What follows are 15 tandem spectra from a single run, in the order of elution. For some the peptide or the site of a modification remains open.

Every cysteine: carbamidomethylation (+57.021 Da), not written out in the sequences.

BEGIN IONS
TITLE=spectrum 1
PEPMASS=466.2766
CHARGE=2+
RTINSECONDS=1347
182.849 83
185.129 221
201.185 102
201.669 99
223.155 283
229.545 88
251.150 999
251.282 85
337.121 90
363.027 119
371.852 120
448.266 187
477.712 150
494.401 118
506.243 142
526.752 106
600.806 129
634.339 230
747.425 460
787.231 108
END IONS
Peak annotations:
185.13 → b2
506.24 → y4
634.34 → y5
747.43 → y6
Putative peptide: ALLKETEK
P(correct): 0.90
Lower-ranked matches: none close

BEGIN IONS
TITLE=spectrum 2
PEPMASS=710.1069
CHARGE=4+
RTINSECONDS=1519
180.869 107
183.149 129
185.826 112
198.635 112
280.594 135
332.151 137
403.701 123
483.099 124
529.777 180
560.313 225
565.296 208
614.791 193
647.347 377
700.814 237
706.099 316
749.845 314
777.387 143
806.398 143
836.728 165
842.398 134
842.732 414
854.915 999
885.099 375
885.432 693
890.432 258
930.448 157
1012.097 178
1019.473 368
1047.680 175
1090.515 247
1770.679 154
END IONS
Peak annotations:
529.78 → b10^2+
560.31 → y6
565.30 → b11^2+
647.35 → y7
749.85 → y15^2+
806.40 → y16^2+
842.40 → y25^3+
854.92 → y17^2+
885.10 → y26^3+
885.43 → y26^3+ isotope
890.43 → y18^2+
930.45 → b9
1019.47 → y10
1090.52 → y11
Putative peptide: AIKNGTDTEKAPIVGDHANEESGSVAAR
P(correct): 0.90
Lower-ranked matches: none close

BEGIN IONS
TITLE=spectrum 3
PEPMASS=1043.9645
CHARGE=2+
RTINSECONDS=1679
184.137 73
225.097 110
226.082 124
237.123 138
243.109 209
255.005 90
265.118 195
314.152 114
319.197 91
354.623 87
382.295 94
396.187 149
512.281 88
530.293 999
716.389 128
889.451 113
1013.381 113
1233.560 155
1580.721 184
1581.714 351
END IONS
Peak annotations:
237.12 → a2
243.11 → int. NQ
265.12 → b2
319.20 → y3
512.28 → y5-H2O
530.29 → y5
716.39 → y7
1233.56 → y12
1580.72 → y15
Putative peptide: YTNQPSYTEDGDSVPNATK
P(correct): 0.90
Lower-ranked matches: none close

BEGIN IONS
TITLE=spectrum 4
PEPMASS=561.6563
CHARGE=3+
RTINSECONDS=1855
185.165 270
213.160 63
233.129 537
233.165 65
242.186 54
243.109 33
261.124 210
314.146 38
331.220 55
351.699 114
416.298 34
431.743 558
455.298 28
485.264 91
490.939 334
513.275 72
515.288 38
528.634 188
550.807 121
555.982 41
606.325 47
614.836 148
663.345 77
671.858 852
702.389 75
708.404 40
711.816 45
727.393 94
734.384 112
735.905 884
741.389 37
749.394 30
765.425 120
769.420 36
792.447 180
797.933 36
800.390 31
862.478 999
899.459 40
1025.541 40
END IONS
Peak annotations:
185.17 → a2
213.16 → b2
242.19 → int. LK
243.11 → int. NQ
314.15 → int. NQA
331.22 → y2
351.70 → y5^2+
455.30 → b4
490.94 → y12^3+
515.29 → y8^2+
528.63 → y13^3+
550.81 → y9^2+
555.98 → prec-NH3^3+
606.33 → y10-NH3^2+
614.84 → y10^2+
663.35 → y11-NH3^2+
671.86 → y11^2+
702.39 → y5
727.39 → y12-NH3^2+
735.91 → y12^2+
792.45 → y13^2+
800.39 → y6-NH3
899.46 → y7-NH3
Putative peptide: VLKNQAIVDEIERR
P(correct): 0.99
Lower-ranked matches: none close

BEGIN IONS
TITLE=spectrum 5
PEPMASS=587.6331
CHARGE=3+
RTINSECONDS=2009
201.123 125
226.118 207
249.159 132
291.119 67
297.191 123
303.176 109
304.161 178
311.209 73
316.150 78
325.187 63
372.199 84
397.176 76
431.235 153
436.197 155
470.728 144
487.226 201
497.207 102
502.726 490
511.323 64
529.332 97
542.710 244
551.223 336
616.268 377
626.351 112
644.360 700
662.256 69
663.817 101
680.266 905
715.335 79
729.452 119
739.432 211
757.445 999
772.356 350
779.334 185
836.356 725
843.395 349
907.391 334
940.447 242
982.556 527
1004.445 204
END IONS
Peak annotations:
201.12 → int. SI
226.12 → int. PAG
311.21 → b3-H2O
316.15 → int. TVD
325.19 → int. PAGV
372.20 → y3-CH4SO
436.20 → y3
470.73 → y9-CH4SO^2+
487.23 → y4-CH4SO
502.73 → y9^2+
511.32 → b5-H2O
529.33 → b5
551.22 → y4
616.27 → y5-CH4SO
626.35 → b6-H2O
644.36 → b6
662.26 → y5-H2O
680.27 → y5
715.34 → y6-CH4SO
729.45 → a7
739.43 → b7-H2O
757.45 → b7
772.36 → y7-CH4SO
779.33 → y6
836.36 → y7
843.40 → y8-CH4SO
907.39 → y8
940.45 → y9-CH4SO
982.56 → b10
1004.45 → y9
Putative peptide: KSITVDIPAGVEDNM(ox)R
P(correct): 0.99
Lower-ranked matches: none close

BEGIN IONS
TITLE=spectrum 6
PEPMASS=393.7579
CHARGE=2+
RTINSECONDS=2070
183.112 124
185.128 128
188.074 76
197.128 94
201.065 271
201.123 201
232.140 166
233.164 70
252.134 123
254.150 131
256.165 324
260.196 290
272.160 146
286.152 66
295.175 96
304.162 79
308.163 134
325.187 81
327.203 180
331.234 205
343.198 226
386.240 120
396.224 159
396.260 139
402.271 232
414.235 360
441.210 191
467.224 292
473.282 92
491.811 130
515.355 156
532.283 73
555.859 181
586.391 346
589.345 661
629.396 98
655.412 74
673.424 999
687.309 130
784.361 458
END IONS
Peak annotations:
183.11 → b2-H2O
201.12 → b2
254.15 → b3-H2O
256.17 → int. ALA
260.20 → y2
272.16 → b3
327.20 → int. ALAA
331.23 → y3
343.20 → int. SALA
402.27 → y4
515.36 → y5
586.39 → y6
655.41 → y7-H2O
673.42 → y7
Putative peptide: ISALAALK
P(correct): 0.99
Lower-ranked matches: none close
Probable co-eluting peptide: GIKPPGYYER [z=3] - y2 304.16, b4 396.26, y3 467.22, y5 687.31, y6 784.36

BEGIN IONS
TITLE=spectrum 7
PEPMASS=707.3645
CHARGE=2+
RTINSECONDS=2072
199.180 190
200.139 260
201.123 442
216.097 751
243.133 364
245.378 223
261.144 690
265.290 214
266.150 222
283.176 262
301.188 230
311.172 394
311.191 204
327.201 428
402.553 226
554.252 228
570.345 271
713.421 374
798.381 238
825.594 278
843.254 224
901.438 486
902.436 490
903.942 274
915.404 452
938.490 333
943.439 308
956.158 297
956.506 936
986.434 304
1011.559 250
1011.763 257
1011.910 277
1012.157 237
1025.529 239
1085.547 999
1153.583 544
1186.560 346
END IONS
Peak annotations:
201.12 → int. SL
216.10 → b3
243.13 → y2-H2O
261.14 → y2
283.18 → int. KGP
311.17 → b4-H2O
713.42 → y7
938.49 → y9-H2O
943.44 → b10
956.51 → y9
1085.55 → y10
1153.58 → b12
Putative peptide: GASLEDQGKGPLLE
P(correct): 0.90
Lower-ranked matches: none close

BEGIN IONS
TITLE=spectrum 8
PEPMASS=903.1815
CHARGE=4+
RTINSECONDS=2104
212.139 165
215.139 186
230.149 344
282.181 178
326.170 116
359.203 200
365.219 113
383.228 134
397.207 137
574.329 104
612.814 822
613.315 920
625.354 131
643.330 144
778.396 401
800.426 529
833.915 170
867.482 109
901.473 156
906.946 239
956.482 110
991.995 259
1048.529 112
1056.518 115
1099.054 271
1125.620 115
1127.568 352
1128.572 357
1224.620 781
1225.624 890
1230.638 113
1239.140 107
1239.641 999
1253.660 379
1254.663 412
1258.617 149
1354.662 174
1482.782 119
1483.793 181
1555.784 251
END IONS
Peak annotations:
215.14 → a2
326.17 → b3-H2O
359.20 → y3
397.21 → b4-H2O
643.33 → y5
778.40 → y14^2+
833.92 → y15-NH3^2+
906.95 → y16^2+
956.48 → y17^2+
992.00 → y18^2+
1056.52 → y19^2+
1258.62 → y11
1354.66 → y12-NH3
1555.78 → y14
Putative peptide: EITAADGVQQGENGQEAVEQPSLAETAKDFHPSR
P(correct): 0.60
Lower-ranked matches: none close
Probable co-eluting peptide: TKPAITLELEKEEPPETPETVAQR [z=3] - b2 230.15, y5 574.33, y7 800.43, y8 901.47, y10 1127.57, y11 1224.62

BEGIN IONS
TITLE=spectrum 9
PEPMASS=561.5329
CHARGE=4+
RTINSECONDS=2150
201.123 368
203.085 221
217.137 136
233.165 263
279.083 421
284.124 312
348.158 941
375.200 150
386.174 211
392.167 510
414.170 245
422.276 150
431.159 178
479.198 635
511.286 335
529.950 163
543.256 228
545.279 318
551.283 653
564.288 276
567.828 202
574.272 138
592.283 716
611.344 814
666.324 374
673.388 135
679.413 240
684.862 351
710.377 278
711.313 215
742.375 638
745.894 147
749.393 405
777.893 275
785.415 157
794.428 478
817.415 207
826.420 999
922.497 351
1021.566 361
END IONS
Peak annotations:
201.12 → b2
279.08 → int. M(ox)M
284.12 → int. PAD
348.16 → b3
392.17 → int. LM(ox)M
422.28 → y3
431.16 → int. PADM(ox)
479.20 → b4
511.29 → y8^2+
551.28 → y14^3+
564.29 → a5
567.83 → y9^2+
574.27 → b5-H2O
592.28 → b5
611.34 → y10^2+
679.41 → y5
684.86 → y11^2+
710.38 → y12-CH4SO^2+
742.38 → y12^2+
745.89 → y13-CH4SO^2+
777.89 → y13^2+
817.42 → y14-H2O^2+
826.42 → y14^2+
922.50 → y7
1021.57 → y8
Putative peptide: SLM(ox)MLPADM(ox)SLVQDKEFKK
P(correct): 0.90
Lower-ranked matches: SLMM(ox)LPADM(ox)SLVQDKEFKK (prob. 0.10)
The site of the modification is ambiguous.

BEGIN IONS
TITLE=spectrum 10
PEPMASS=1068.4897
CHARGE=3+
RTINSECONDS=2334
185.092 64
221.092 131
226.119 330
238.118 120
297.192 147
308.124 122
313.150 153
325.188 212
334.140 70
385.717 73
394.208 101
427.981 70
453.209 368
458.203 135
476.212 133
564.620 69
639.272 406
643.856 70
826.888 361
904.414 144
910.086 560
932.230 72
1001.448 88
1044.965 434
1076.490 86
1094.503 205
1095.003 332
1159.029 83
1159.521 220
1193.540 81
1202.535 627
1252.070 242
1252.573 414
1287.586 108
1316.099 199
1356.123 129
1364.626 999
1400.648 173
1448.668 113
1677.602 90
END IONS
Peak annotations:
185.09 → int. SP
221.09 → b2
226.12 → int. QP
308.12 → b3
313.15 → int. SQP
325.19 → int. QPV
394.21 → int. PAPGA
453.21 → y3
458.20 → b5-H2O
476.21 → b5
639.27 → y5
826.89 → y14^2+
1001.45 → y17^2+
1044.97 → y18^2+
1094.50 → y19^2+
1095.00 → b22-NH3^2+
1159.03 → y20^2+
1159.52 → y20^2+ isotope
1193.54 → y21-H2O^2+
1202.54 → y21^2+
1252.07 → y22^2+
1252.57 → y22^2+ isotope
1287.59 → y23^2+
1316.10 → y24^2+
1356.12 → y25-NH3^2+
1364.63 → y25^2+
1448.67 → y27^2+
Putative peptide: YGSPAPGAVSEVSYADSSQPVRFPDADYDR
P(correct): 0.90
Lower-ranked matches: none close

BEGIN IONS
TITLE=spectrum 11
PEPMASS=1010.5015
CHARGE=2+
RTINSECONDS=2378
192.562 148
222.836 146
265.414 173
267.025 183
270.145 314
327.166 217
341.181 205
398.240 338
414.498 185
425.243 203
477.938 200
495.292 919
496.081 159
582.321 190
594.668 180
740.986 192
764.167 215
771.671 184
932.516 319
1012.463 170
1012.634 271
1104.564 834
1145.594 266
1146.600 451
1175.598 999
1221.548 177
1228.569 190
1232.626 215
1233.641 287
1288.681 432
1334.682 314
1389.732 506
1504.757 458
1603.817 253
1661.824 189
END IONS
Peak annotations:
932.52 → y9
1104.56 → y11
1175.60 → y12
1288.68 → y13
1389.73 → y14
1504.76 → y15
1603.82 → y16
Putative peptide: GSSANVDTLAGDATSGISQIR
P(correct): 0.90
Lower-ranked matches: none close
Probable co-eluting peptide: VTSAPTQTSPTAFFSPPPGK [z=2] - y4 398.24, y5 495.29, y6 582.32, y11 1145.59, y12 1232.63

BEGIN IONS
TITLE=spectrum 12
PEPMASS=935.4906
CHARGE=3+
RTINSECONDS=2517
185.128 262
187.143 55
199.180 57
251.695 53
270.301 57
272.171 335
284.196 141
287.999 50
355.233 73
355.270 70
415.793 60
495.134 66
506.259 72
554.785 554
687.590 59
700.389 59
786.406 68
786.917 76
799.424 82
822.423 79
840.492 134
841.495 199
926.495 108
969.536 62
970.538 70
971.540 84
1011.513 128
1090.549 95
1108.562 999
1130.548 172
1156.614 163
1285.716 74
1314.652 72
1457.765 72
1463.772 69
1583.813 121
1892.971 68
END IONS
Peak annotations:
185.13 → b2
284.20 → b3
506.26 → y9^2+
554.79 → y10^2+
799.42 → y7
1011.51 → y9
1090.55 → y10-H2O
1108.56 → y10
1463.77 → y13
1583.81 → b15
Putative peptide: IAVVAEEGDDITKLEIPPDEGPQQLK
P(correct): 0.90
Lower-ranked matches: none close

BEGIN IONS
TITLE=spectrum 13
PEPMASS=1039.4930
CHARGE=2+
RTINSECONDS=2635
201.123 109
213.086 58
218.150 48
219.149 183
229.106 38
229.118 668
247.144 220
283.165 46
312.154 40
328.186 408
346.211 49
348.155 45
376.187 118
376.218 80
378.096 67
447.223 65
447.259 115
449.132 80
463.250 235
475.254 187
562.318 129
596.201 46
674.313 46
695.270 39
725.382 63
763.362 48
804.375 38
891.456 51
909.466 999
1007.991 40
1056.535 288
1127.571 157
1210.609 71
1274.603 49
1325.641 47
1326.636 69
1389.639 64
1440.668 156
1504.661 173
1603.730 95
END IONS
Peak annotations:
201.12 → a2
218.15 → y2
219.15 → int. VF-CO
229.12 → b2
247.14 → int. VF
328.19 → b3
346.21 → int. VFV
348.16 → int. PSY
376.19 → int. EVF
376.22 → y4
378.10 → int. DDM(ox)
447.22 → int. PSYV
447.26 → a4
449.13 → int. DDM(ox)A
463.25 → y5
475.25 → b4
562.32 → y6
725.38 → y7
804.38 → b7
891.46 → y9-H2O
909.47 → y9
1056.54 → y10
1127.57 → y11
1210.61 → y12-CH4SO
1274.60 → y12
1325.64 → y13-CH4SO
1326.64 → y13-CH4SO isotope
1389.64 → y13
1440.67 → y14-CH4SO
1504.66 → y14
1603.73 → y15
Putative peptide: VEVFVDDM(ox)AFPSYVSSAAK
P(correct): 0.99
Lower-ranked matches: none close

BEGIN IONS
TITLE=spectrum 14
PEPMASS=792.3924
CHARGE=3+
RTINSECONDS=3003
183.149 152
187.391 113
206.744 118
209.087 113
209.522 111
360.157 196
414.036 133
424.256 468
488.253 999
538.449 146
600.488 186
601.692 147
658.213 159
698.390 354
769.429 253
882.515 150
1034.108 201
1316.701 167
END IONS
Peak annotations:
424.26 → y4-CH4SO
488.25 → y4
698.39 → y6
769.43 → y7
882.52 → y8
1316.70 → y12
Putative peptide: VNCEDNTLLGEFTLAPIPPM(ox)K
P(correct): 0.90
Lower-ranked matches: none close

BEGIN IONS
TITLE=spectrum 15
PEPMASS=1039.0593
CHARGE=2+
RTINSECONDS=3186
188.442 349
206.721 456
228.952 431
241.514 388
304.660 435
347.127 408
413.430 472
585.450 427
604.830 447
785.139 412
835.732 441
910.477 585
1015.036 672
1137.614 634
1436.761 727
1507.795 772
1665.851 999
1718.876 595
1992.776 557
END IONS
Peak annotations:
910.48 → y8
1137.61 → y10
1436.76 → y13
1507.80 → y14
1665.85 → y16
Putative peptide: GVGVVSAADALNLSFTGVMLR
P(correct): 0.90
Lower-ranked matches: none close

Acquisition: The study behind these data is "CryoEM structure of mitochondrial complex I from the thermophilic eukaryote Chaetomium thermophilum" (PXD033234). The material is from Thermochaetoides thermophila. Recorded for this sample: material: purified mitochondrial complex I. Protease used: trypsin. These are HCD spectra acquired on Orbitrap Fusion Lumos.